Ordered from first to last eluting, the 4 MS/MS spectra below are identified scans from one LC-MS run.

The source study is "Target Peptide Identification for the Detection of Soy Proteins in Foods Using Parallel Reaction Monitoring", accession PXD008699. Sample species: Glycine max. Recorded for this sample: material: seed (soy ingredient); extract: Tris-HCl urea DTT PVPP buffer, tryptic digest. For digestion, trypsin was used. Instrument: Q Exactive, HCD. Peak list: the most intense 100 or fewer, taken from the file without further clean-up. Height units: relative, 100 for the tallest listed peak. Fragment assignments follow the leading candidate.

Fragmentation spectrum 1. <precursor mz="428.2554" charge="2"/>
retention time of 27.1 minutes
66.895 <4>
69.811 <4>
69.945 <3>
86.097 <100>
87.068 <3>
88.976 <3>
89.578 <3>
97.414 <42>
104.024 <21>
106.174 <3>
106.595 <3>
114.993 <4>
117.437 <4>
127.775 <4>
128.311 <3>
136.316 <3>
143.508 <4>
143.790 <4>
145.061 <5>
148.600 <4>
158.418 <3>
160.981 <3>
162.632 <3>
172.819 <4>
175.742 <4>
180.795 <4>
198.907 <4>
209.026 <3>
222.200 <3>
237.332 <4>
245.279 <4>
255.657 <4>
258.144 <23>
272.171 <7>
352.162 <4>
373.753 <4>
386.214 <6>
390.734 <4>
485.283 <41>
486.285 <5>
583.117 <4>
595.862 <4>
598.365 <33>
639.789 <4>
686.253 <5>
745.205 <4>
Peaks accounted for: 272.171 is y(2) | 386.214 is y(3) | 485.283 is y(4) | 598.365 is y(5) | 145.061 is b(2) | 258.144 is b(3) | 86.097 is imm. L/I | 486.285 is y(4) 13C
ID: SGLLVNPR (0.99)

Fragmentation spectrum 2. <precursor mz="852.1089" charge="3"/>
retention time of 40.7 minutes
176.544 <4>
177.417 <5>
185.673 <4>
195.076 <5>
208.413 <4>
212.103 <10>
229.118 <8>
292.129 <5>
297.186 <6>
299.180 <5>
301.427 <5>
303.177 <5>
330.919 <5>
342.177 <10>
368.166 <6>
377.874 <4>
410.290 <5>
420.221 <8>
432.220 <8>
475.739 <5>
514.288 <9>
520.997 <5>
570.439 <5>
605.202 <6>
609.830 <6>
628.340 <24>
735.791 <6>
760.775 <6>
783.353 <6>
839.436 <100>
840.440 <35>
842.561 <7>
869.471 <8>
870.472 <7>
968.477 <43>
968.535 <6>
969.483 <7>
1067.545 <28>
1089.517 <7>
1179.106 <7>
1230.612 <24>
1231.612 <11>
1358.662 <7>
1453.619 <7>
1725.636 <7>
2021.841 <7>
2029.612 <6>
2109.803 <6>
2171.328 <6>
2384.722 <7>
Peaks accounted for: 303.177 is y(3) | 432.220 is y(4) | 628.340 is y(6) | 839.436 is y(8) | 420.221 is y(8)++ | 968.477 is y(9) | 1067.545 is y(10) | 1230.612 is y(11) | 1358.662 is y(12) | 869.471 is b(9) | 968.535 is b(10) | 475.739 is y(9)-H2O++ | 212.103 is internal PN | 229.118 is internal VE | 292.129 is internal QY | 342.177 is internal VGGQ | 840.440 is y(8) 13C | 870.472 is b(9) 13C | 969.483 is y(9) 13C | 1231.612 is y(11) 13C
ID: IITEAVGGQVVEQYVEPNPVEAGR (0.90)

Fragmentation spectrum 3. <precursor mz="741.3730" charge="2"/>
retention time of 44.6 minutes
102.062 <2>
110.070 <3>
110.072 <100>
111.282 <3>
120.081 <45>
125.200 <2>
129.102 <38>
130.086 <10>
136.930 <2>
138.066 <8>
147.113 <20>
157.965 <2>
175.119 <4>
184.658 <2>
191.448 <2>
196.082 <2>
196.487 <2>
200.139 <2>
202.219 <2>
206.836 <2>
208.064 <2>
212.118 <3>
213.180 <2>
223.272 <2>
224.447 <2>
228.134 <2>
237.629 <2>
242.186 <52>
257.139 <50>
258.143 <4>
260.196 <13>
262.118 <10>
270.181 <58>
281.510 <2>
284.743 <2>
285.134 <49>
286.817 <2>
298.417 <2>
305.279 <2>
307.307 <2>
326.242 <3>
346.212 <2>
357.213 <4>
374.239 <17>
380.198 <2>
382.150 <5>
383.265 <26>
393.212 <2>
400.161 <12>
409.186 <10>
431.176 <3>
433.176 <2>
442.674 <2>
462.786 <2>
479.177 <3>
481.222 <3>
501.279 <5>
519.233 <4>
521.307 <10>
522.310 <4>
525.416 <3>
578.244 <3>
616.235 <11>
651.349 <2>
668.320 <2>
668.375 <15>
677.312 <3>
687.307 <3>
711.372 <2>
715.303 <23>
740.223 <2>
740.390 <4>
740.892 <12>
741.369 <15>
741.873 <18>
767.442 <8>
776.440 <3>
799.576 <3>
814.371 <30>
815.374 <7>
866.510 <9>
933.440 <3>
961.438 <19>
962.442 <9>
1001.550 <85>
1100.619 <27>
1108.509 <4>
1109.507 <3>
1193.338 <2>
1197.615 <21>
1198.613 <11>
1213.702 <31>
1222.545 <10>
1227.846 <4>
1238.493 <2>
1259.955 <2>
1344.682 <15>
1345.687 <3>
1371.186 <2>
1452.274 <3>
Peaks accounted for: 147.113 is y(1) | 260.196 is y(2) | 374.239 is y(3) | 521.307 is y(4) | 668.375 is y(5) | 767.442 is y(6) | 866.510 is y(7) | 1197.615 is y(10) | 1344.682 is y(11) | 285.134 is b(2) | 400.161 is b(3) | 616.235 is b(5) | 715.303 is b(6) | 814.371 is b(7) | 961.438 is b(8) | 481.222 is b(8)++ | 1108.509 is b(9) | 1222.545 is b(10) | 668.320 is b(11)++ | 129.102 is y(1)-H2O | 130.086 is y(1)-NH3 | 242.186 is y(2)-H2O | 357.213 is y(3)-NH3 | 651.349 is y(5)-NH3 | 382.150 is b(3)-H2O | 257.139 is a(2) | 687.307 is a(6) | 933.440 is a(8) | 741.369 is precursor++ | 200.139 is internal NI-CO | 228.134 is internal NI | 262.118 is internal FN | 346.212 is internal VVF | 409.186 is internal FFN | 431.176 is internal DSEV | 479.177 is internal FDSE | 110.072 is imm. H | 120.081 is imm. F | 258.143 is a(2) 13C | 522.310 is y(4) 13C | 741.873 is precursor++ 13C | 815.374 is b(7) 13C | 962.442 is b(8) 13C | 1109.507 is b(9) 13C | 1198.613 is y(10) 13C | 1345.687 is y(11) 13C
ID: HFDSEVVFFNIK (0.99)

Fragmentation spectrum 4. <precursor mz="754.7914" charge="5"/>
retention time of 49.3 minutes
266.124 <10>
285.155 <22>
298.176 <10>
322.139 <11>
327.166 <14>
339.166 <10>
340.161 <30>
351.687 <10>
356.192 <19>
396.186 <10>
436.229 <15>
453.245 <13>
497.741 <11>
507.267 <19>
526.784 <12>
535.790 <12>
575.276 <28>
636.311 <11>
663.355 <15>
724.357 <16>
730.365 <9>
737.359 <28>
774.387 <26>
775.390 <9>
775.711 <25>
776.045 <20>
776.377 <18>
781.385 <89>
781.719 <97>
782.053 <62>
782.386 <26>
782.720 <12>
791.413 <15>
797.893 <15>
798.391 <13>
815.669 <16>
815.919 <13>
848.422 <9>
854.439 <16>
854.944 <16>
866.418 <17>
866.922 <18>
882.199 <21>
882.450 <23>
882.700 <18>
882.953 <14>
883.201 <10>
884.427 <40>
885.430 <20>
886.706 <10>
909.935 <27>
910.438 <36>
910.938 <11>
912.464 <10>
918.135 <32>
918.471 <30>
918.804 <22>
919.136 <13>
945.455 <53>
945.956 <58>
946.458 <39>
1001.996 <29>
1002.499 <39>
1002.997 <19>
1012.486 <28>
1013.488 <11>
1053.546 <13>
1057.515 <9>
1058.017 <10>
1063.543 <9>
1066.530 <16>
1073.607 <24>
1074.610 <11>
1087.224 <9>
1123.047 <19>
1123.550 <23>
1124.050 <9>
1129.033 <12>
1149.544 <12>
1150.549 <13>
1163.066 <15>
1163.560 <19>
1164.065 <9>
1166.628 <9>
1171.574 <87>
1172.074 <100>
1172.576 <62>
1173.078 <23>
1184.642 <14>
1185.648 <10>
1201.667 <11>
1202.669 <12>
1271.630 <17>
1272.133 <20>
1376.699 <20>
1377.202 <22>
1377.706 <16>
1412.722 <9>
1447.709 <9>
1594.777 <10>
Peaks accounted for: 636.311 is y(5) | 737.359 is y(6) | 884.427 is y(7) | 1012.486 is y(8) | 1149.544 is y(9) | 575.276 is y(9)++ | 1447.709 is y(12) | 724.357 is y(12)++ | 1594.777 is y(13) | 797.893 is y(13)++ | 866.418 is y(14)++ | 909.935 is y(15)++ | 945.455 is y(16)++ | 1001.996 is y(17)++ | 1123.047 is y(19)++ | 1171.574 is y(20)++ | 781.385 is y(20)+++ | 1271.630 is y(22)++ | 1376.699 is y(24)++ | 918.135 is y(24)+++ | 356.192 is b(3) | 497.741 is y(8)-H2O++ | 1057.515 is y(18)-NH3++ | 1163.066 is y(20)-NH3++ | 339.166 is b(3)-NH3 | 396.186 is b(4)-NH3 | 266.124 is internal QH | 285.155 is internal QGV | 298.176 is internal PIS | 340.161 is internal PNQ | 436.229 is internal GLQH | 453.245 is internal LPNQ | 507.267 is internal LQHQ | 781.719 is y(20)+++ 13C | 782.053 is y(20)+++ 13C2 | 782.386 is y(20)+++ 13C3 | 798.391 is y(13)++ 13C | 866.922 is y(14)++ 13C | 885.430 is y(7) 13C | 910.438 is y(15)++ 13C | 910.938 is y(15)++ 13C2 | 918.471 is y(24)+++ 13C | 918.804 is y(24)+++ 13C2 | 919.136 is y(24)+++ 13C3 | 945.956 is y(16)++ 13C | 946.458 is y(16)++ 13C2 | 1002.499 is y(17)++ 13C | 1002.997 is y(17)++ 13C2 | 1013.488 is y(8) 13C | 1058.017 is y(18)-NH3++ 13C | 1123.550 is y(19)++ 13C | 1124.050 is y(19)++ 13C2 | 1150.549 is y(9) 13C | 1163.560 is y(20)-NH3++ 13C | 1164.065 is y(20)-NH3++ 13C2 | 1172.074 is y(20)++ 13C | 1172.576 is y(20)++ 13C2 | 1173.078 is y(20)++ 13C3 | 1272.133 is y(22)++ 13C | 1377.202 is y(24)++ 13C | 1377.706 is y(24)++ 13C2
ID: NIQGVAGLGHAPISLPNQLASHFGLQHQFTTC(cam)LSR (0.99)